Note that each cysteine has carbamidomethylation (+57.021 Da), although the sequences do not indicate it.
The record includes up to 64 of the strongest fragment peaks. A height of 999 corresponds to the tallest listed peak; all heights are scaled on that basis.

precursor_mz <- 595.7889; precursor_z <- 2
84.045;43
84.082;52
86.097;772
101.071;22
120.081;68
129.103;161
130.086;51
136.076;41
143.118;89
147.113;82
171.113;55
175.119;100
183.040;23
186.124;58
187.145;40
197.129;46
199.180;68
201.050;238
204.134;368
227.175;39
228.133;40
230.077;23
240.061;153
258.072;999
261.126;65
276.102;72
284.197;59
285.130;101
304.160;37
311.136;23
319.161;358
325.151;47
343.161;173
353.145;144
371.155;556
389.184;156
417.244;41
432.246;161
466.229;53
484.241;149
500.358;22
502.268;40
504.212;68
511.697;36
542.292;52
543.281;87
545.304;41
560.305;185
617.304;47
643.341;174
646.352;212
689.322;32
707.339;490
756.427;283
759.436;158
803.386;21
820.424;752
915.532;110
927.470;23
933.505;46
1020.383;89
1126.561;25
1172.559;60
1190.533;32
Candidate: [Formyl]-DGGLLM[Oxidation]QLDGK (80%) / other (20%)
Observed mass: 1189.563 Da
Marked peaks: 84.045 immonium Q-NH3 | 84.082 immonium K-NH3 | 86.097 immonium L/I | 101.071 immonium Q | 129.103 y1-H2O | 130.086 y1-NH3 | 143.118 internal GL-CO | 147.113 y1 | 171.113 internal GL | 183.040 b2-H2O | 186.124 y2-H2O | 199.180 internal LL-CO | 201.050 b2 | 204.134 y2 | 227.175 internal LL | 228.133 internal GGL | 230.077 a3 | 240.061 b3-H2O | 258.072 b3 | 261.126 internal LM[Oxidation] | 276.102 internal M[Oxidation]Q | 284.197 internal GLL | 319.161 y3 | 343.161 a4 | 353.145 b4-H2O | 371.155 b4 | 389.184 internal LM[Oxidation]Q | 432.246 y4 | 466.229 b5-H2O | 484.241 b5 | 502.268 internal LLM[Oxidation]Q | 504.212 internal M[Oxidation]QLD | 542.292 y5-H2O | 543.281 y5-NH3 | 560.305 y5 | 643.341 y6-CH4SO | 689.322 y6-H2O | 707.339 y6 | 756.427 y7-CH4SO | 820.424 y7 | 933.505 y8

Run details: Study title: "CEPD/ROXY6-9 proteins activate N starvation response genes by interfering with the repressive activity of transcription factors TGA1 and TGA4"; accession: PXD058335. Source species: Arabidopsis thaliana. Conditions of this sample: strain: Col-0; material: root; treatment: biotin 150 µM, 1 h; extract: streptavidin pull-down of biotinylated proteins. Proteins were subjected to digestion with trypsin. Analysis was carried out on Q Exactive HF. These are deconvoluted peaks, so an ion of higher charge, the precursor included, can appear at its 1+ m/z.